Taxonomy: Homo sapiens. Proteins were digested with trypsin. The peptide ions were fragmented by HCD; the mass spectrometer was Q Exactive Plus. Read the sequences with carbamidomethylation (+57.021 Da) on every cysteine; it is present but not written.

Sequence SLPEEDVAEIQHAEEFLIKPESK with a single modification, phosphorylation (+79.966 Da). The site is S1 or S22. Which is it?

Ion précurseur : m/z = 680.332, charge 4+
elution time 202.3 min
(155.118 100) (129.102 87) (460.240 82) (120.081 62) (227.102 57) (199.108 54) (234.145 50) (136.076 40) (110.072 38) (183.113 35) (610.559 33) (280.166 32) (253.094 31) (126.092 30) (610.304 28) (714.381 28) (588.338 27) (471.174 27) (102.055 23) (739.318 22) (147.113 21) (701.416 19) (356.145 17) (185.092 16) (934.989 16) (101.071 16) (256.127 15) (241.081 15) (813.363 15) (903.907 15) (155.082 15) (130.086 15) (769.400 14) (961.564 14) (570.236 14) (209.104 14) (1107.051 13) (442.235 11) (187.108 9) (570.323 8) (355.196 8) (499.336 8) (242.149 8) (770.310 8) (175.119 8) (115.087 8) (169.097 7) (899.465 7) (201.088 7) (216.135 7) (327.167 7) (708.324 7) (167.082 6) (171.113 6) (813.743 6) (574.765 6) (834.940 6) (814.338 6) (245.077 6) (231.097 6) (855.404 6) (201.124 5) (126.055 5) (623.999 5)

The signal assigned to y2 at 234.145, y4 at 460.240 and y12++ at 714.381 is compatible with S1 and not with S22. Site: S1. Peptide: S(+79.97)LPEEDVAEIQHAEEFLIKPESK.

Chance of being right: 0.99
Identified fragments:
| m/z | ion |
|---|---|
| 147.113 | y1 |
| 234.145 | y2 |
| 460.240 | y4 |
| 588.338 | y5 |
| 701.416 | y6 |
| 961.564 | y8 |
| 714.381 | y12++ |
| 834.940 | y14++ |
| 899.465 | y15++ |
| 934.989 | y16++ |
| 610.304 | y21++++ |
| 129.102 | y1-H2O |
| 130.086 | y1-NH3 |
| 216.135 | y2-H2O |
| 442.235 | y4-H2O |
| 570.323 | y5-H2O |
| 769.400 | y13-H2O++ |
| 183.113 | b2-H3PO4 |
| 280.166 | b3-H3PO4 |
| 903.907 | b16-H3PO4++ |
| 253.094 | a2 |
| 171.113 | int(VA) |
| 199.108 | int(PE-CO) |
| 201.088 | int(AE) |
| 209.104 | int(HA) |
| 227.102 | int(PE) |
| 242.149 | int(IQ) |
| 245.077 | int(ED) |
| 355.196 | int(KPE) |
| 356.145 | int(PEE) |
| 471.174 | int(PEED) |
| 570.236 | int(PEEDV) |
| 101.071 | imm(Q) |
| 102.055 | imm(E) |
| 110.072 | imm(H) |
| 120.081 | imm(F) |
| 610.559 | y21++++ isotope |